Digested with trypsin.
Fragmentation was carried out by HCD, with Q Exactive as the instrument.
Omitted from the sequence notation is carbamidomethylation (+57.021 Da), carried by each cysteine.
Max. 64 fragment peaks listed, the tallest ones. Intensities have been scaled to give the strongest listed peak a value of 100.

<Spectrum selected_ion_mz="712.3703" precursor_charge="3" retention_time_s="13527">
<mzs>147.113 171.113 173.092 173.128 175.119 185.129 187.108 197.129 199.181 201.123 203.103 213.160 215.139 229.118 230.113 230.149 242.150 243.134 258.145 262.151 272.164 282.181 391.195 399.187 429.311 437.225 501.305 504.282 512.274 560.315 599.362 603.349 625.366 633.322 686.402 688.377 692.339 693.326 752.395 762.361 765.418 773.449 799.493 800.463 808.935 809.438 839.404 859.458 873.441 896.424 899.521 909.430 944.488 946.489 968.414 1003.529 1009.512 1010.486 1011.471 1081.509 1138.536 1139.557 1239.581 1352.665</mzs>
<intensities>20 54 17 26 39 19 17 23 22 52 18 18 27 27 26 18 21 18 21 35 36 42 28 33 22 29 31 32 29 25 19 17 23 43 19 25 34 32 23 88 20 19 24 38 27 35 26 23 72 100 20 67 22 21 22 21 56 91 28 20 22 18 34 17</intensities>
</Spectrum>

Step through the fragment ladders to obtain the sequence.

Precursor record: m/z 712.3703 | charge 3+ | neutral mass 2134.089 Da.

y fragments, read from the C-terminus, starting with one water and one proton (19.018):
y1 175.119: +156.101 = R
y2 262.151: +87.032 = S
y3 391.195: +129.044 = E
y4 504.282: +113.087 = L/I
y5 633.322: +129.040 = E
y6 762.361: +129.039 = E
y7 909.430: +147.069 = F
y8 1010.486: +101.056 = T
y9 1138.536: +128.050 = Q
y10 1239.581: +101.045 = T
y11 1352.665: +113.084 = L/I
Step from the last y ion to MH+: 782.43 = an unread stretch

b ladder, starting at 1.007 for a proton, read from the N-terminus:
b2 171.113: +170.106 = a gap consistent with A + V, or G + L/I
b3 272.164: +101.051 = T

Given the precursor mass, the b ion at 272.164 and the y ion at 1352.665 break bonds that are 511.27 apart: an unread stretch

These steps get as far as [gap 170.106]T[gap 511.27]LTQTFEELESR, leaving the gaps open. Leu and Ile weigh the same, so both are written L.

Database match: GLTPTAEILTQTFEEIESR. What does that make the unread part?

GL accounts for the 170.106 gap (calc. 170.106).
PTAEI accounts for the 511.27 gap (calc. 511.264).
Its calculated mass is 2134.079 Da, and the precursor gives 2134.089.

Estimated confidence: 99%
Identified fragments:
171.113,b(2)
175.119,y(1)
262.151,y(2)
272.164,b(3)
391.195,y(3)
399.187,internal PTAE
504.282,y(4)
512.274,internal PTAEI
633.322,y(5)
762.361,y(6)
765.418,b(8)-H2O
909.430,y(7)
1010.486,y(8)
1138.536,y(9)
1239.581,y(10)
1352.665,y(11)